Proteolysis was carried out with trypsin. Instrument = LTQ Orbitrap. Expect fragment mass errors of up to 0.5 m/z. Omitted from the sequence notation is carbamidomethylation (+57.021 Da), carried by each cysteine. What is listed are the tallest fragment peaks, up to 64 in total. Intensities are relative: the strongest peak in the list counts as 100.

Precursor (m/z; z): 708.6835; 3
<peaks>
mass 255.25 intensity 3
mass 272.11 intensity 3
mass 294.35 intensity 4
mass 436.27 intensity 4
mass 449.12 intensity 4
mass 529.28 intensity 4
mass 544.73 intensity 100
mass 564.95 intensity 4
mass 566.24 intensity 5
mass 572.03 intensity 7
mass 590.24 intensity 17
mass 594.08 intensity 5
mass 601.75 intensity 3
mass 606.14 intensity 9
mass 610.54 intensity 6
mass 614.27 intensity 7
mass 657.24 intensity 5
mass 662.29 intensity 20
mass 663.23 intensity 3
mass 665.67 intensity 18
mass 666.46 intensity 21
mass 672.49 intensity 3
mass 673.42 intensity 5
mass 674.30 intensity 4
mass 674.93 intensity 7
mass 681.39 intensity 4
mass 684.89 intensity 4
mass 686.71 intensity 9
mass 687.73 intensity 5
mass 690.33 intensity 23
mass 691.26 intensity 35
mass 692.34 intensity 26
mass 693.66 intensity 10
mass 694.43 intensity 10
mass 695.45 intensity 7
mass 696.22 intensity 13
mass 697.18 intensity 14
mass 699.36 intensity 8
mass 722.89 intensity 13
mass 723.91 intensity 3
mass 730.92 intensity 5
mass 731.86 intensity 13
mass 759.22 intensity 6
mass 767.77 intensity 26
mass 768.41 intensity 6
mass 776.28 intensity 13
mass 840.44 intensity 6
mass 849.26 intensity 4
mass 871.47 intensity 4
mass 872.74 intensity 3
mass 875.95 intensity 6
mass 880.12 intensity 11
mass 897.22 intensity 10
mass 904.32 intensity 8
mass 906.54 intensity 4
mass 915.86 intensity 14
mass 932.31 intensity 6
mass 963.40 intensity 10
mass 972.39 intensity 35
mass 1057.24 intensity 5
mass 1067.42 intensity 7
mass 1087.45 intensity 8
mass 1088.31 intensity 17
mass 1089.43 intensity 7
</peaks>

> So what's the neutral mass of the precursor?
Neutral mass: 2123.029 Da; formula: (m/z − 1.00728) × 3.

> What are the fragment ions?
436.27: y4 | 662.29: y6 +PE | 776.28: y7 +N | 904.32: y8 +Q | 1067.42: y9 +Y | 614.27: y10++ +C | 767.77: y13++ +PPL | 849.26: y14++ +Y | 590.24: b5 | 897.22: b8 +PPL | 449.12: b8++ | 529.28: b9++ +C | 674.93: b11++ +YQ | 731.86: b12++ +N | 880.12: b15++ +PEA | 915.86: b16++ +A | 972.39: b17++ +L | 665.67: b11-H2O++ | 722.89: b12-H2O++ | 963.40: b17-H2O++ | 663.23: y6 M+1

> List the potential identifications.
HTTSYPPLCYQNPEAALR[Label:13C(6)]
Probability: 0.99
Other possibilities: n/a

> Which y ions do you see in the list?
y4, y6, y7, y8, y9, y10, y13 and y14.

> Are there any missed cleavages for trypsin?
Missed sites: 0.

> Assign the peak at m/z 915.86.
At m/z 915.86 the ion is b16++, which denotes the first 16 residues (HTTSYPPLCYQNPEAA), charge 2+.